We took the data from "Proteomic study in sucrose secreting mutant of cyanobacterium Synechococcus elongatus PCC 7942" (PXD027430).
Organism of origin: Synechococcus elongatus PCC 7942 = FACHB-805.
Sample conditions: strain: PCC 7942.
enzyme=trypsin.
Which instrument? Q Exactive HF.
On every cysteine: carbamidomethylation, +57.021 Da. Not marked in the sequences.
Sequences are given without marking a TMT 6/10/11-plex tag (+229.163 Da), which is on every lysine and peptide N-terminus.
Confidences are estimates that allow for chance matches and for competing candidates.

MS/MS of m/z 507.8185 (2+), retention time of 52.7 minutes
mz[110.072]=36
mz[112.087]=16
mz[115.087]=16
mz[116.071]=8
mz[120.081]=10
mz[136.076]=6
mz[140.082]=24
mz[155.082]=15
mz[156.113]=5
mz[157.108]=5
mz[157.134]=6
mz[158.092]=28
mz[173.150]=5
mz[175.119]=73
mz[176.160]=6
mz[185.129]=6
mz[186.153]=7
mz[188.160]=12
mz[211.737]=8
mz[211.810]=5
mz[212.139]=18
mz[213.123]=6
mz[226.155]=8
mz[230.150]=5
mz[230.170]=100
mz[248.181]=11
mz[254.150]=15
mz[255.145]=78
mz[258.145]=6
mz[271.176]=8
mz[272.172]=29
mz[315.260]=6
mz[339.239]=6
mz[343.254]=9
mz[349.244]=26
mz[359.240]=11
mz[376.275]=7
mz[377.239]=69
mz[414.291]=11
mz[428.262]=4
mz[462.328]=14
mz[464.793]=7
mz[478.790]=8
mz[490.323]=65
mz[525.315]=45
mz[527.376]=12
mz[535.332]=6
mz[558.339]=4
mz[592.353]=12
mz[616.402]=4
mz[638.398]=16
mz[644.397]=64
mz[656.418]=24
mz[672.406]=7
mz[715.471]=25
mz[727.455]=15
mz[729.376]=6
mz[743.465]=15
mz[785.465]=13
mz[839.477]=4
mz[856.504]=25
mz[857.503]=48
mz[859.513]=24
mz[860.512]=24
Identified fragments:
- 175.119: y1
- 272.172: y2
- 428.262: y4
- 525.315: y5
- 638.398: y6
- 377.239: b1
- 490.323: b2
- 644.397: b4
- 743.465: b5
- 157.108: y1-H2O
- 158.092: y1-NH3
- 255.145: y2-NH3
- 349.244: a1
- 462.328: a2
- 616.402: a4
- 715.471: a5
- 155.082: internal PG
- 254.150: internal PGV
- 112.087: R-NH3 immonium
- 120.081: F immonium
- 230.170: intact tag
Top hit: FLPGVPR (confidence 99%)
Formula: C46[13C]4H80N11[15N]O10; Precursor error: -0.0 ppm; Bond coverage: 6 of 6; Observed mass: 1013.622 Da; Residues whose order the peaks leave open: none